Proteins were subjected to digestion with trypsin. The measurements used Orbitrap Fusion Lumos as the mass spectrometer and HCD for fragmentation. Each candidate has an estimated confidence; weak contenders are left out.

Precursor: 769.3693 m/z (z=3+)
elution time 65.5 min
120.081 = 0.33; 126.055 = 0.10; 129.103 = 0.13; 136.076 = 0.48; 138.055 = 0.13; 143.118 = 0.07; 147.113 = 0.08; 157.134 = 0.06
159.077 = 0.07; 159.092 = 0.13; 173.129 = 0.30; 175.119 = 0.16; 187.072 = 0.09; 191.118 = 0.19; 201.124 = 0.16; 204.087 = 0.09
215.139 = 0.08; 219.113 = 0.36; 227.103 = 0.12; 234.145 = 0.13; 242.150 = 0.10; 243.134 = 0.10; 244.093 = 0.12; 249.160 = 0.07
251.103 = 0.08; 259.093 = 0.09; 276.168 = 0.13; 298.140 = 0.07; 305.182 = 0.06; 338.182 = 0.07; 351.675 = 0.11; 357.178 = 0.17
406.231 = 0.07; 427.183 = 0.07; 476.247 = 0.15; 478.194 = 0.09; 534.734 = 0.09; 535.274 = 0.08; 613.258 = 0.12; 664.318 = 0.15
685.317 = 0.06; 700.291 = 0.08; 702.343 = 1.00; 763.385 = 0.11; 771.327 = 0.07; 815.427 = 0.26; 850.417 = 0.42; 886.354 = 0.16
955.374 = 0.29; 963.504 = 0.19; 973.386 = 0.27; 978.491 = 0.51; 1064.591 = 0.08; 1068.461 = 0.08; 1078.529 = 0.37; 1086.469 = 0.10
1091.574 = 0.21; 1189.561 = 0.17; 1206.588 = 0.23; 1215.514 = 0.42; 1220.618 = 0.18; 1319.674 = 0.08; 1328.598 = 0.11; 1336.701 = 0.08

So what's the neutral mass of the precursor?
In daltons, 2305.086, from (m/z − 1.00728) × 3.

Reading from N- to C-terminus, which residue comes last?
Arginine, i.e. R.

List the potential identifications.
HSSATESADSIEIYIPEAQ(+0.98)TR
Confidence in the match: 0.98
Lower-ranked matches: none in contention

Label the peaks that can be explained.
- 175.119: y1
- 276.168: y2
- 476.247: y4
- 702.343: y6
- 351.675: y6^2
- 815.427: y7
- 978.491: y8
- 1091.574: y9
- 1220.618: y10
- 613.258: b6
- 700.291: b7
- 771.327: b8
- 886.354: b9
- 973.386: b10
- 1086.469: b11
- 1215.514: b12
- 1328.598: b13
- 685.317: y6-NH3
- 955.374: b10-H2O
- 478.194: b10-H2O^2
- 1068.461: b11-H2O
- 534.734: b11-H2O^2
- 159.077: internal SA
- 173.129: internal SI-CO
- 187.072: internal AD
- 201.124: internal SI
- 215.139: internal IE-CO
- 227.103: internal PE
- 243.134: internal IE
- 298.140: internal PEA
- 427.183: internal PEAQ(+0.98)
- 136.076: Imm-Y